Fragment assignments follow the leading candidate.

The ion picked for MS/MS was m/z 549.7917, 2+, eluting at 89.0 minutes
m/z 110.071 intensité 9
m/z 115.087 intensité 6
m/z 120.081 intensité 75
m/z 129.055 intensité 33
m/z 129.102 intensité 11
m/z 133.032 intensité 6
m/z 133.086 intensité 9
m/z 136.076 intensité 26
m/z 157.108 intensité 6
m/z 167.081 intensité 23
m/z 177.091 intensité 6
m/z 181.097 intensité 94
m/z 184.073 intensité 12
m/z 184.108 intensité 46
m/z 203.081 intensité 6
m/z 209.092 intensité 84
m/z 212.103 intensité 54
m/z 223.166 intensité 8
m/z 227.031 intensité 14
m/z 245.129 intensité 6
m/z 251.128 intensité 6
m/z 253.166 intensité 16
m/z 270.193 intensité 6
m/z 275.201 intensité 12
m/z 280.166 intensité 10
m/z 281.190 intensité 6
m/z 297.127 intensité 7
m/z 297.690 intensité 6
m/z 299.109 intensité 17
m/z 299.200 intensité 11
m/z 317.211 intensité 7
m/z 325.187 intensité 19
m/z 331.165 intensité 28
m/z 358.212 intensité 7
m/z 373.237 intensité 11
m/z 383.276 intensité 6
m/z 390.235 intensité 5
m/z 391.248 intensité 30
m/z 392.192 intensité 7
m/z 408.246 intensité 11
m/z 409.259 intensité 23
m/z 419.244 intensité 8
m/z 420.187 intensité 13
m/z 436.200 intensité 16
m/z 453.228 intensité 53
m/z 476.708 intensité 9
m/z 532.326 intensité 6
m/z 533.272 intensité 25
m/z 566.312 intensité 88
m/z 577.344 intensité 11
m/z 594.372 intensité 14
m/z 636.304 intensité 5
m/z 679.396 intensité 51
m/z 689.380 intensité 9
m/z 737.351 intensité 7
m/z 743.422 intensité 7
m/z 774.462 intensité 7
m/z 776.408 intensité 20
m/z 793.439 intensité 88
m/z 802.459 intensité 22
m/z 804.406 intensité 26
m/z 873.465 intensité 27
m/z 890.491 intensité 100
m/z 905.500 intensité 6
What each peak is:
297.127,y2 +MF
453.228,y3 +R
566.312,y4 +L
679.396,y5 +L
793.439,y6 +N
890.491,y7 +P
209.092,b2 +[Gln->pyro-Glu]-QP
420.187,b4 +PN
533.272,b5 +L
802.459,b7 +LR
436.200,y3-NH3
776.408,y6-NH3
873.465,y7-NH3
181.097,a2
392.192,a4
774.462,a7
184.108,PN-CO internal
212.103,PN internal
270.193,LR internal
325.187,PNL internal
383.276,LLR internal
594.372,PNLLR internal
120.081,imm(F)
Rank 1: [Gln->pyro-Glu]-QPPNLLRMF
Reliability: very strong
Lower-ranked matches: none in contention
Chemical formula: C51H79N13O12S
Precursor mass error: -0.3 ppm
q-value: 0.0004
Protein's organism: Homo sapiens
Precursor neutral mass: 1097.569 Da

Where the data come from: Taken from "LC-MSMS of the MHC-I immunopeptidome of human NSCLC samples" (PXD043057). The sample material stems from Homo sapiens. Conditions of this sample: material: lung tumor tissue; clinical group: non-small cell lung carcinoma; extract: MHC class I immunoprecipitation (W6/32), eluted peptides. The peptides were measured without protease digestion. Acquisition was done on orbitrap.